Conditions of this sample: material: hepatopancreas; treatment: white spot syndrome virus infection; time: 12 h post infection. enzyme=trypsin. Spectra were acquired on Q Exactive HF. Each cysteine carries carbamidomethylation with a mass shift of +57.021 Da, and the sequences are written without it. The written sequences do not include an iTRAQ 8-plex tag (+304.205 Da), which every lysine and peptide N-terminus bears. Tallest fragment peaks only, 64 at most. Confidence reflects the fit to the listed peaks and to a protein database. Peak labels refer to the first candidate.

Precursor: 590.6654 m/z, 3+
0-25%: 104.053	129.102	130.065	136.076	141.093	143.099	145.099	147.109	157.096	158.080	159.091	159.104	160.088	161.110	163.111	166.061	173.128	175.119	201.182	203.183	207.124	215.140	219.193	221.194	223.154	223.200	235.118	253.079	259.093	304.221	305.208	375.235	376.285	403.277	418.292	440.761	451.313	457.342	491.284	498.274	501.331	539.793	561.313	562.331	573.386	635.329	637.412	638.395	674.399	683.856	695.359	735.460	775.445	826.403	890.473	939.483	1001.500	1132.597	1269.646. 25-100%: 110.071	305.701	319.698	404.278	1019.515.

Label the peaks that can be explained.
mz,ion
110.071,H immonium
159.091,W immonium
175.119,y1
207.124,PH-CO internal
215.140,TL internal
235.118,PH internal
319.698,b3 2+
375.235,y3
376.285,a1
404.278,b1
440.761,b5 2+
498.274,b6 2+
501.331,b2
539.793,b7-H2O 2+
561.313,y4
635.329,y10 2+
638.395,b3
674.399,y5
683.856,y11 2+
775.445,y6
890.473,y7
1001.500,y8-H2O
1019.515,y8
1132.597,y9
1269.646,y10

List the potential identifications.
1. VPHIEDTLWSIR (confident, 99%)

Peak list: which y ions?
y1, y3, y4, y5, y6, y7, y8, y9, y10 and y11.

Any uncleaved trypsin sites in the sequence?
Missed cleavages: none.

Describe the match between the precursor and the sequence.
Calculated m/z: 590.6666; error: -2.0 ppm.